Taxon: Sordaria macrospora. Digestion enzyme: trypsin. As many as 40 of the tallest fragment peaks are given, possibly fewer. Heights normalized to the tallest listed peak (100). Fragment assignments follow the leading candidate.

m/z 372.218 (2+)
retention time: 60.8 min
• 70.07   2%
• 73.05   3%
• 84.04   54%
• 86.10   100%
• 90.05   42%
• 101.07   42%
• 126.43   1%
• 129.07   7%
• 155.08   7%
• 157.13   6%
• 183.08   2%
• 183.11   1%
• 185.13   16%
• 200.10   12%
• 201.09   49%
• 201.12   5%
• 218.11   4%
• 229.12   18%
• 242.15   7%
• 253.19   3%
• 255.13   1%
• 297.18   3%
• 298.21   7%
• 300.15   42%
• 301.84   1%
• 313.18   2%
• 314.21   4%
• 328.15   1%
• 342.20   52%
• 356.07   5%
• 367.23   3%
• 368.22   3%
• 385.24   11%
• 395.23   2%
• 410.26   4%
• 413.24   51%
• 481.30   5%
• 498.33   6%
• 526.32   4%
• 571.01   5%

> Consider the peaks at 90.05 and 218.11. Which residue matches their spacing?
The gap amounts to 128.06; the matching residue is glutamine (Q) at residue mass 128.06.

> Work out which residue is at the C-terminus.
Alanine (A)

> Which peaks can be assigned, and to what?
y1 +A: 90.05
y2 +Q: 218.11
b2 +LD: 229.12
b3 +L: 342.20
b4 +A: 413.24
b5 +L: 526.32
y2-H2O: 200.10
y2-NH3: 201.09
y3-H2O: 313.18
b4-H2O: 395.23
a3: 314.21
a4: 385.24
a5: 498.33
int(LA-CO): 157.13
int(LA): 185.13
int(LQ): 242.15
int(LAL): 298.21
int(DLA): 300.15
Imm-Q-NH3: 84.04
Imm-L/I: 86.10
Imm-Q: 101.07

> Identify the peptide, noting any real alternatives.
  LDLALQA (confidence 99%)

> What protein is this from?
5-oxoprolinase (SMACR_03136, A0A8S8ZXX1), residues 1358 to 1364.